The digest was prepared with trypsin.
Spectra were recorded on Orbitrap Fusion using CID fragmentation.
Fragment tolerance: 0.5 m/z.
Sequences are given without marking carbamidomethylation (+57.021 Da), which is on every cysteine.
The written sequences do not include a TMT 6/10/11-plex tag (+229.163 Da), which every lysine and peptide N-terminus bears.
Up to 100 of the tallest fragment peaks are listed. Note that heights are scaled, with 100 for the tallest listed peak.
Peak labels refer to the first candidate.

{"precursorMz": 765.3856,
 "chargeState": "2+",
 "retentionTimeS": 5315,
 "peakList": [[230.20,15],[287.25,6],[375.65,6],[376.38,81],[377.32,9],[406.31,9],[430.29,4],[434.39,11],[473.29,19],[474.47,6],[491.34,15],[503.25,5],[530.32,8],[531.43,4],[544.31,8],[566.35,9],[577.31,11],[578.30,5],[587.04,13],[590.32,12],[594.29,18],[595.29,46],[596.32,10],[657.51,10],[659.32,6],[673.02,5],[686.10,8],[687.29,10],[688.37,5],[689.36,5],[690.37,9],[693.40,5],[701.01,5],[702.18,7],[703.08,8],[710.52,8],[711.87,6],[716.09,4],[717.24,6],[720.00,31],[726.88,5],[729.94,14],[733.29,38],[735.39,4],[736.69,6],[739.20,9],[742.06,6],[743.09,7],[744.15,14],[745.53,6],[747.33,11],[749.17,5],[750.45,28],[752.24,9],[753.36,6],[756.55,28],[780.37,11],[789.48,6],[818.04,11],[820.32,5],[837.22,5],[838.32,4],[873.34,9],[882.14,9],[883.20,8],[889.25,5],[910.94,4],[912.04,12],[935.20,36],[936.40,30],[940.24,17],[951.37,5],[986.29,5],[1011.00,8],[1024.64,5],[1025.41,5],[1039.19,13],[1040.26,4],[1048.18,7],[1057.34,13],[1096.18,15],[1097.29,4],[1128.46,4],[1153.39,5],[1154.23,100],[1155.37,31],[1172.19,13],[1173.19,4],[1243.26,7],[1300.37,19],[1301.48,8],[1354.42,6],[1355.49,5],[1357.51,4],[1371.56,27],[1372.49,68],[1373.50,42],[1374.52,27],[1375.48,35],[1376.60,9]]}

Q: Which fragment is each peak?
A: 376.38 = y1+ +K; 491.34 = y2+ +D; 590.32 = y3+ +V; 750.45 = y4+ +C; 375.65 = y4++; 936.40 = y5+ +W; 287.25 = b1+ +G; 434.39 = b2+ +F; 594.29 = b3+ +C; 780.37 = b4+ +W; 940.24 = b5+ +C; 1154.23 = b7+ +VD; 473.29 = y2-H2O+; 733.29 = y4-NH3+; 406.31 = a2+; 566.35 = a3+; 756.55 = parent-H2O++; 377.32 = y1+ isotope; 474.47 = y2-H2O+ isotope; 1155.37 = b7+ isotope

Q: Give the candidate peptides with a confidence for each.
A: GFCWCVDK
ID confidence: 0.99

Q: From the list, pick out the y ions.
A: y1, y2, y3, y4 and y5.

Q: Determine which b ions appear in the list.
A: b1, b2, b3, b4, b5 and b7.

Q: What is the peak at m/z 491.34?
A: m/z 491.34 is identified as y2+, representing the last 2 residues (DK), charge 1+.

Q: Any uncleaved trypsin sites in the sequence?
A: No missed sites.